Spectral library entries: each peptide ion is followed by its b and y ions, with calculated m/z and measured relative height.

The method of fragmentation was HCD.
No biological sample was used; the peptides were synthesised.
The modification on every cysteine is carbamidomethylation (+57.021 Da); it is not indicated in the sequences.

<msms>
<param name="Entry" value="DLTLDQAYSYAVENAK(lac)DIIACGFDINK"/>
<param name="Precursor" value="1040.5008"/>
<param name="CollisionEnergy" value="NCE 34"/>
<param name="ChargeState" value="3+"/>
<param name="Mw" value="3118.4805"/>
<productMz>147.113 229.118 261.156 330.166 374.240 443.250 489.267 558.277 636.335 693.357 757.373 920.436 1007.468 1214.073 1241.568</productMz>
<RelativeIntensity>999 992 984 983 434 173 610 209 158 769 596 308 221 186 173</RelativeIntensity>
<label>"y1" "b2" "y2" "b3" "y3" "b4" "y4" "b5" "y5" "y6" "b7" "b8" "b9" "b21++" "b11"</label>
</msms>

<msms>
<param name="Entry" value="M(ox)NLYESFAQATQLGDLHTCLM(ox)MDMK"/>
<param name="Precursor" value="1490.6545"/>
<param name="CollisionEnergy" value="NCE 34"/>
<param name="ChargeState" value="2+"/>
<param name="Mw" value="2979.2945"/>
<productMz>147.113 278.153 375.170 1272.557</productMz>
<RelativeIntensity>271 468 321 999</RelativeIntensity>
<label>"y1" "y2" "b3" "b11"</label>
</msms>

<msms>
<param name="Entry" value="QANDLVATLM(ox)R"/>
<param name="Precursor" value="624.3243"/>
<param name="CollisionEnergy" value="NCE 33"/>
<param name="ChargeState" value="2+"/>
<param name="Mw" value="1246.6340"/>
<productMz>175.119 200.103 314.146 322.154 429.173 435.238 536.286 607.323 706.392 819.476 934.503 1048.546 1119.583</productMz>
<RelativeIntensity>445 214 83 49 78 55 268 999 740 277 165 396 80</RelativeIntensity>
<label>"y1" "b2" "b3" "y2" "b4" "y3" "y4" "y5" "y6" "y7" "y8" "y9" "y10"</label>
</msms>

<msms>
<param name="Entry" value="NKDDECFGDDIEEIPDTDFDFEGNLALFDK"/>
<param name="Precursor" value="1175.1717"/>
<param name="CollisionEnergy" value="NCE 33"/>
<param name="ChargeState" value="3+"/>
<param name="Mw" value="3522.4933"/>
<productMz>147.113 262.140 409.208 522.292 593.329 877.478 922.423 1006.520 1153.589 1196.416 1268.616 1309.500 1438.543 1567.585 1680.669 1843.839</productMz>
<RelativeIntensity>434 611 825 498 812 720 653 361 509 936 999 507 627 573 497 659</RelativeIntensity>
<label>"y1" "y2" "y3" "y4" "y5" "y8" "y16++" "y9" "y10" "b10" "y11" "b11" "b12" "b13" "b14" "y16"</label>
</msms>

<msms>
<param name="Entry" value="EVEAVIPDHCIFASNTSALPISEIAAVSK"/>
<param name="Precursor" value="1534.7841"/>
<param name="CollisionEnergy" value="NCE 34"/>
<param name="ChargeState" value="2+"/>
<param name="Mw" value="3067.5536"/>
<productMz>147.113 229.118 234.145 333.213 358.161 404.250 429.198 475.287 528.266 588.372 641.350 717.414 804.446 917.530 990.489 1014.583 1127.667 1150.520 1214.612 1263.604 1481.709 1658.896</productMz>
<RelativeIntensity>67 233 469 334 336 467 999 444 659 146 116 106 230 67 80 621 97 136 70 176 69 76</RelativeIntensity>
<label>"y1" "b2" "y2" "y3" "b3" "y4" "b4" "y5" "b5" "y6" "b6" "y7" "y8" "y9" "b9" "y10" "y11" "b10" "y23++" "b11" "b13" "y17"</label>
</msms>